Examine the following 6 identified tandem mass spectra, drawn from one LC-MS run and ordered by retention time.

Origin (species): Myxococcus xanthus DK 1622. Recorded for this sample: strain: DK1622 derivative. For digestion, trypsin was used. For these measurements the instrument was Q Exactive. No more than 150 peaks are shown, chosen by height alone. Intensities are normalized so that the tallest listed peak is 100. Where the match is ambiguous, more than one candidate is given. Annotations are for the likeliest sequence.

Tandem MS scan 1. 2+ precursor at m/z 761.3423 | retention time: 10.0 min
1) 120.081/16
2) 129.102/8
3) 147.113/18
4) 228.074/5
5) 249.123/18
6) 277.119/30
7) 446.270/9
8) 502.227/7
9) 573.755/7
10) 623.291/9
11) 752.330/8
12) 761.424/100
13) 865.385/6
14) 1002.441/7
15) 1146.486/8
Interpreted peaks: y1 +K 147.113, y9 865.385, y10 +H 1002.441, y12 +SG 1146.486, y12++ 573.755, y13++ +V 623.291, b2 +FE 277.119, y1-H2O 129.102, b5-H2O 502.227, a2 249.123, parent-H2O++ 752.330, Imm-F 120.081
Sequence: FEVSGHTDSTGDAAK, 90%
Molecular formula: C63H96N18O26
Share of listed intensity explained: 55%
Cleavages seen: 5 of 14
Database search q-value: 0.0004
Measured neutral mass: 1520.670 Da
Order not shown by the fragments: F1-E2, S4-G5, T7-A14

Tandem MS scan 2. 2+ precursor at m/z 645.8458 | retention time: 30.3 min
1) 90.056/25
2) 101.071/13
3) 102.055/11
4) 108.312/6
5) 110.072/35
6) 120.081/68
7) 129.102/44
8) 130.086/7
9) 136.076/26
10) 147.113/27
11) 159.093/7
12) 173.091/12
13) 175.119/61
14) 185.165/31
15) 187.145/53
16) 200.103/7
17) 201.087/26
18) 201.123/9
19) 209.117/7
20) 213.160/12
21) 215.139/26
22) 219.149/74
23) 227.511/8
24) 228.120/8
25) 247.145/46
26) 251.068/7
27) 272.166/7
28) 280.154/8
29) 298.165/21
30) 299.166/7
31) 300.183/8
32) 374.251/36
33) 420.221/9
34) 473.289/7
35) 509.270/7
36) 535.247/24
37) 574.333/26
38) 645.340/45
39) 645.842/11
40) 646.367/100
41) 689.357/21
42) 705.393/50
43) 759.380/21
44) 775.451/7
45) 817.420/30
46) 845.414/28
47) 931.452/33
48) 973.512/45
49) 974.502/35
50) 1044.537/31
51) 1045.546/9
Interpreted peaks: y1 +R 175.119, y5 473.289, y6 +T 574.333, y7 +D 689.357, y8 +Q 817.420, y9 +N 931.452, y10 +L 1044.537, b2 +FV 247.145, a2 219.149, parent++ 645.842, Imm-Q 101.071, Imm-F 120.081, y10 M+1 1045.546
Sequence: FVLNQDTGGAIR, 99%
Molecular formula: C56H91N17O18
Share of listed intensity explained: 33%
Cleavages seen: 7 of 11
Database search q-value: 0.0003
Measured neutral mass: 1289.677 Da
Order not shown by the fragments: F1-V2, G8-I11

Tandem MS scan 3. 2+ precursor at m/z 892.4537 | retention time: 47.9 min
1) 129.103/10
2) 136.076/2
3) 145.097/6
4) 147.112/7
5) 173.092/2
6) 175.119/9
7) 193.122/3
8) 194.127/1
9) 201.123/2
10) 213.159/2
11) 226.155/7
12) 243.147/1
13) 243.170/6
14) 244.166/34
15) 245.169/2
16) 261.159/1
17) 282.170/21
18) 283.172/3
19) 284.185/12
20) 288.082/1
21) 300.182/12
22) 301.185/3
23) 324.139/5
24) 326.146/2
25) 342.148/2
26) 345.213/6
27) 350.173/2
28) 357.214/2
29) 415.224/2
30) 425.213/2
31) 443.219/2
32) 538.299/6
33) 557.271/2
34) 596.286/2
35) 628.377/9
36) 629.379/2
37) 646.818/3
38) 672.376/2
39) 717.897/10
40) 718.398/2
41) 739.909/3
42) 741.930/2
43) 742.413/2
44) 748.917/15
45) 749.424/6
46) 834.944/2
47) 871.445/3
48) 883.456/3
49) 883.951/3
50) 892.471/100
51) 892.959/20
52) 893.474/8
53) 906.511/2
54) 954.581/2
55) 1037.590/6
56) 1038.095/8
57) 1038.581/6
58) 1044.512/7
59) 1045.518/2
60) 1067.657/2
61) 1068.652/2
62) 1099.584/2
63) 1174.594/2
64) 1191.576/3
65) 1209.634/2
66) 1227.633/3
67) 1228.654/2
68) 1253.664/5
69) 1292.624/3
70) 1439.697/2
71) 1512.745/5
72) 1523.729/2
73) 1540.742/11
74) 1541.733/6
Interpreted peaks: y1 +K 147.112, y2 +P 244.166, y3 +T 345.213, y11 1227.633, y13++ +LR 748.917, y15++ +GD 834.944, b3 +DGD 288.082, b5 +LR 557.271, b10 1044.512, b11 +F 1191.576, b11++ 596.286, b12 +T 1292.624, b12++ 646.818, b13 +F 1439.697, b14 +T 1540.742, y1-H2O 129.103, y2-H2O 226.155, y11-H2O 1209.634, y13-H2O++ 739.909, b14-NH3 1523.729, a14 1512.745, parent-H2O++ 883.456, int TFT 350.173, Imm-Y 136.076, y2 M+1 245.169, y13++ M+1 749.424, parent-H2O++ M+1 883.951, b10 M+1 1045.518, b14 M+1 1541.733
Sequence: DGDLRPAYGVFTFTPK, 99%
Molecular formula: C83H122N20O24
Share of listed intensity explained: 34%
Cleavages seen: 9 of 15
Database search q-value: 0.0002
Measured neutral mass: 1782.893 Da
Order not shown by the fragments: G2-D3, L4-R5, P6-V10

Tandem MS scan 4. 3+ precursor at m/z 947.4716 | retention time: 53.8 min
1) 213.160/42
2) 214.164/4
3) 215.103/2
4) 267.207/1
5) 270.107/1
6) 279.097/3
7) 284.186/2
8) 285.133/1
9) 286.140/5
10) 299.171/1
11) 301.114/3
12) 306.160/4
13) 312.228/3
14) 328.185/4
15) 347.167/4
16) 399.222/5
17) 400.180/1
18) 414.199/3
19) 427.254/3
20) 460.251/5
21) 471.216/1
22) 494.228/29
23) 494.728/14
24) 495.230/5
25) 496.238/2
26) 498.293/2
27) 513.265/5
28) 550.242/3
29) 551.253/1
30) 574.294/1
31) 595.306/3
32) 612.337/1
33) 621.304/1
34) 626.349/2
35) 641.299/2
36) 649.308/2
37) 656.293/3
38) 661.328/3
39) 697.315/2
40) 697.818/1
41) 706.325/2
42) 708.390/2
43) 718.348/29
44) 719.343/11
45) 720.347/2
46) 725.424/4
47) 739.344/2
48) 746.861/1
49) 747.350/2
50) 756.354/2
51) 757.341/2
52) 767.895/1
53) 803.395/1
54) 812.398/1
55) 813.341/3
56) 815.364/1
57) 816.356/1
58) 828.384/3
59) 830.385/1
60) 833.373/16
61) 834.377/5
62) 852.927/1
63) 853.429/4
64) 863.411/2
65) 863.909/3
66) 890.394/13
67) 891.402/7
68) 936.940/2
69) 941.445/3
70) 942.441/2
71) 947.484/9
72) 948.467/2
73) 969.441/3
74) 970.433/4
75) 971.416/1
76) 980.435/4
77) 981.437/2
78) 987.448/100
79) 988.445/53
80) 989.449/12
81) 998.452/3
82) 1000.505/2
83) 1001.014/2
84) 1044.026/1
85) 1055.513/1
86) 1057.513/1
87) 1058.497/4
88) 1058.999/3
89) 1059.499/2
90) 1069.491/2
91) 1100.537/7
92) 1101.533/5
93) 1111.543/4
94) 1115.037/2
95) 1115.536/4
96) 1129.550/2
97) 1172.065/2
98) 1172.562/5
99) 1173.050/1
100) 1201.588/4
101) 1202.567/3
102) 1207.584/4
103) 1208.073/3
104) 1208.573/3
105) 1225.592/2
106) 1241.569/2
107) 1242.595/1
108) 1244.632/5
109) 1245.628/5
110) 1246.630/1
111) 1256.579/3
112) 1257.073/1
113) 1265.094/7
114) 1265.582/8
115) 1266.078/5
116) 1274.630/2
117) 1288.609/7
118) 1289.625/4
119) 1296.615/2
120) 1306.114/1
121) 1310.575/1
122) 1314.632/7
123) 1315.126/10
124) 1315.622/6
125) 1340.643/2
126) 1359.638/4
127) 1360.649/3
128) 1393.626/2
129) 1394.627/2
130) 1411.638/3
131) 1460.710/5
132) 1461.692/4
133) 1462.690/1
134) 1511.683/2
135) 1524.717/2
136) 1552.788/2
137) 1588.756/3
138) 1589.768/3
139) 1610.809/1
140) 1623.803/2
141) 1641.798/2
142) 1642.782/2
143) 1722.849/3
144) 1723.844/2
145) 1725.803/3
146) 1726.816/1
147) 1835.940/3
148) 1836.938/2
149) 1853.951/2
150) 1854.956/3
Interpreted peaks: y3 +GDR 347.167, y4 +L 460.251, y5 +N 574.294, y6 +S 661.328, y7 +G 718.348, y8 +D 833.373, y9 +G 890.394, y10 +P 987.448, y10++ 494.228, y11 +L 1100.537, y12 +T 1201.588, y13 +S 1288.609, y14 +A 1359.638, y15 +T 1460.710, y16 +Q 1588.756, y17 +H 1725.803, y17++ 863.411, y18++ +F 936.940, y20++ +GW 1058.497, y21++ +L 1115.037, y22++ +N 1172.065, y23++ +A 1207.584, y24++ +D 1265.094, y25++ +V 1314.632, b2 +VL 213.160, b3 +V 312.228, b4 +D 427.254, b5 +A 498.293, b6 +N 612.337, b7 +L 725.424, b14 1552.788, b17 +STL 1853.951, y8-H2O 815.364, y8-NH3 816.356, y10-H2O 969.441, y10-NH3 970.433, y24-NH3++ 1256.579, y25-NH3++ 1306.114, b6-NH3 595.306, b7-NH3 708.390, b14-H2O++ 767.895, b16-H2O 1722.849, b17-H2O 1835.940, int VD 215.103, int PGD 270.107, int FH 285.133, int VDA 286.140, int ANL 299.171, int DAN 301.114, int LVD 328.185, int LVDA 399.222, int VDAN 400.180, int DANL 414.199, int WFH 471.216, b2 M+1 214.164, y10++ M+1 494.728, y10++ M+2 495.230, y8 M+1 834.377, y17++ M+1 863.909, y9 M+1 891.402, y10 M+1 988.445, y10 M+2 989.449, y20++ M+1 1058.999, y20++ M+2 1059.499, y11 M+1 1101.533, y21++ M+1 1115.536, y22++ M+1 1172.562, y24-NH3++ M+1 1257.073, y25++ M+1 1315.126, y25++ M+2 1315.622, y14 M+1 1360.649, y16 M+1 1589.768, b16-H2O M+1 1723.844, y17 M+1 1726.816, b17-H2O M+1 1836.938, b17 M+1 1854.956
Sequence: VLVDANLGWFHQTASTLPGDGSNLGDR, 99%
Molecular formula: C124H190N36O41
Share of listed intensity explained: 73%
Cleavages seen: 22 of 26
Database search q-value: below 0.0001
Measured neutral mass: 2839.393 Da
Order not shown by the fragments: V1-L2, G8-W9, G25-R27

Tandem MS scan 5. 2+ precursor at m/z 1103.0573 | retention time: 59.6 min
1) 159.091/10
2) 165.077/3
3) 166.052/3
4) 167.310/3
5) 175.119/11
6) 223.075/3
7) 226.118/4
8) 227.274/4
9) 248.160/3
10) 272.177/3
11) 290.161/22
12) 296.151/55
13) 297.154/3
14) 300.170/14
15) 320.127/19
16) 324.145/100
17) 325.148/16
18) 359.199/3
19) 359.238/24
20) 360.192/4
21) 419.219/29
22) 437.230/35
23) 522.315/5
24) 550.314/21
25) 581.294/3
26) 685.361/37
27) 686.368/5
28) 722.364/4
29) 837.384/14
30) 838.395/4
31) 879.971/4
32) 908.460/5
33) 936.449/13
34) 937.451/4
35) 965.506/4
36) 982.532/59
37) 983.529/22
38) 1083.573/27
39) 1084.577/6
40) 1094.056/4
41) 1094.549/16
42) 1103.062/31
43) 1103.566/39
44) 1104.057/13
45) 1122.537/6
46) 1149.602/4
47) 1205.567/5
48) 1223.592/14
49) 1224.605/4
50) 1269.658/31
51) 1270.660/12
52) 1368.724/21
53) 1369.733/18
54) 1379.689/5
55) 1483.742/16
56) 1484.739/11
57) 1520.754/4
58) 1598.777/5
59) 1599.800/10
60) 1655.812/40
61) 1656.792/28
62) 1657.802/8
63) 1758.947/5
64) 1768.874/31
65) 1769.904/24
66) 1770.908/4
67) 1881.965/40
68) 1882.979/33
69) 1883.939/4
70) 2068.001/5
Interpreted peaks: y1 +R 175.119, y3 +AL 359.238, y6 +PND 685.361, y9 +PSI 982.532, y10 +T 1083.573, y11 +W 1269.658, y12 +V 1368.724, y13 +D 1483.742, y14 +D 1598.777, y15 +G 1655.812, y16 +I 1768.874, y17 +L 1881.965, b2 +HW 324.145, b3 +L 437.230, b4 +I 550.314, b6 +GD 722.364, b7 +D 837.384, b8 +V 936.449, b9 +W 1122.537, b10 +T 1223.592, b13 +PSI 1520.754, y9-NH3 965.506, b3-H2O 419.219, b10-H2O 1205.567, b14-H2O 1599.800, a2 296.151, a4 522.315, a8 908.460, parent-H2O++ 1094.056, parent-NH3++ 1094.549, parent++ 1103.062, int WL-CO 272.177, int WL 300.170, Imm-W 159.091, a2 M+1 297.154, b2 M+1 325.148, y6 M+1 686.368, b7 M+1 838.395, b8 M+1 937.451, y9 M+1 983.529, y10 M+1 1084.577, parent++ M+1 1103.566, b10 M+1 1224.605, y11 M+1 1270.660, y12 M+1 1369.733, y13 M+1 1484.739, y17 M+1 1882.979
Sequence: HWLIGDDVWTPSIPNDALR, 99%
Molecular formula: C101H149N27O29
Share of listed intensity explained: 84%
Cleavages seen: 12 of 18
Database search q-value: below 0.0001
Measured neutral mass: 2204.100 Da
Order not shown by the fragments: H1-W2, P11-I13, P14-D16, A17-L18

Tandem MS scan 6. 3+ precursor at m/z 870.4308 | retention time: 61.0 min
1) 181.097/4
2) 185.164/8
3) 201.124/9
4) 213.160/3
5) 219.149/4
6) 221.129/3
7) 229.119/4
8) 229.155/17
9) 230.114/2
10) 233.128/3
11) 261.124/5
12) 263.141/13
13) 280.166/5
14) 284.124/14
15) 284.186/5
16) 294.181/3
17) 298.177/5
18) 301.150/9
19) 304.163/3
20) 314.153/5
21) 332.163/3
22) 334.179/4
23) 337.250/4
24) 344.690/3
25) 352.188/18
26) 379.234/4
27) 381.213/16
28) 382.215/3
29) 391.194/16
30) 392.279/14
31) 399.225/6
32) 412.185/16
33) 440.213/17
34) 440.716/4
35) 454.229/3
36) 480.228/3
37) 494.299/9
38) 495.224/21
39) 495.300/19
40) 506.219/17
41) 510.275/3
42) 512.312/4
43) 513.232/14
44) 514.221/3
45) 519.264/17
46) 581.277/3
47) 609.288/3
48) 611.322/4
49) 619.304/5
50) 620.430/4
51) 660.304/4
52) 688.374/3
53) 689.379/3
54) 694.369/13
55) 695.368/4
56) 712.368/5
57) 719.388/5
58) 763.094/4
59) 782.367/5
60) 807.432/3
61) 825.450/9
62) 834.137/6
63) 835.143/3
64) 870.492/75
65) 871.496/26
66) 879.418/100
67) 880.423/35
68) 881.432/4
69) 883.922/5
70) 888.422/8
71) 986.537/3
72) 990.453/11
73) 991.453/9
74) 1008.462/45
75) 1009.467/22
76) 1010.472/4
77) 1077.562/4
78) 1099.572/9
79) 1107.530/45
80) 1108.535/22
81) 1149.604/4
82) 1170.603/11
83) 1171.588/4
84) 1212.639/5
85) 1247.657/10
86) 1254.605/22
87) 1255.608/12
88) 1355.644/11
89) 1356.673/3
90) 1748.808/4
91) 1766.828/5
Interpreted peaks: y3 +TDR 391.194, y4 +D 506.219, y5 +I 619.304, y6 +Y 782.367, y7 +P 879.418, y7++ 440.213, y8 +E 1008.462, y9 +V 1107.530, y10 +F 1254.605, y11 +T 1355.644, y15 1766.828, y15++ 883.922, b2 +IS 201.124, b3 +M 332.163, y5-H2O++ 301.150, y8-H2O 990.453, y15-H2O 1748.808, b3-H2O 314.153, b6-H2O 611.322, b7-H2O 712.368, b8-H2O 825.450, int VE 229.119, int QT 230.114, int PY-CO 233.128, int PY 261.124, int PTV-H2O 280.166, int PAD 284.124, int PTV 298.177, int PTVT 399.225, int PADQ 412.185, int PADQT 513.232, y7++ M+1 440.716, y7 M+1 880.423, y7 M+2 881.432, y8-H2O M+1 991.453, y8 M+1 1009.467, y8 M+2 1010.472, y9 M+1 1108.535, y10 M+1 1255.608
Sequence: ISMPTVTIPADQTFVEPYIDTDR, 99%
Molecular formula: C116H181N27O39S
Share of listed intensity explained: 56%
Cleavages seen: 12 of 22
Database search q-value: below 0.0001
Measured neutral mass: 2608.271 Da
Order not shown by the fragments: I1-S2, P4-I8, P9-Q12, T21-R23